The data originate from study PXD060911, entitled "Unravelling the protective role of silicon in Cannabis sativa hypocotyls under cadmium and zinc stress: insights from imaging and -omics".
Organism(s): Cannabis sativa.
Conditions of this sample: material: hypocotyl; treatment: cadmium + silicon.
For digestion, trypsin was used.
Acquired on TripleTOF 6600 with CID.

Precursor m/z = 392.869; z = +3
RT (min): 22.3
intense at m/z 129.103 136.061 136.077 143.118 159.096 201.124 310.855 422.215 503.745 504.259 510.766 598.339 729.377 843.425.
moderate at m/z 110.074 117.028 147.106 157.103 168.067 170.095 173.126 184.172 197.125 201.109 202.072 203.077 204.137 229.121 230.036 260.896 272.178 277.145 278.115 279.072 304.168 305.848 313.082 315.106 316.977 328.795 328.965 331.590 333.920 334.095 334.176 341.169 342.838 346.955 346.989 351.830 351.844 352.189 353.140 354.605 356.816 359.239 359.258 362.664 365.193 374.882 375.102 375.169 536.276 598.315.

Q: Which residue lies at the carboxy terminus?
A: Lysine [K].

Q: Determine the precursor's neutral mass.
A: Take the m/z, subtract 1.00728, multiply what remains by 3, and you get 1175.585 Da.

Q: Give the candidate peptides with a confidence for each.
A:
  GIYNMSHGIGK	0.95

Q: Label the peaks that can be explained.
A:
| m/z | ion |
|---|---|
| 110.074 | Imm-H |
| 129.103 | y1-H2O |
| 136.077 | Imm-Y |
| 143.118 | a2 |
| 204.137 | y2 |
| 334.176 | b3 |
| 365.193 | y7²⁺ |
| 422.215 | y8²⁺ |
| 503.745 | y9²⁺ |
| 598.339 | y6 |
| 729.377 | y7 |
| 843.425 | y8 |

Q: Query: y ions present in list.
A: y2, y6, y7, y8 and y9.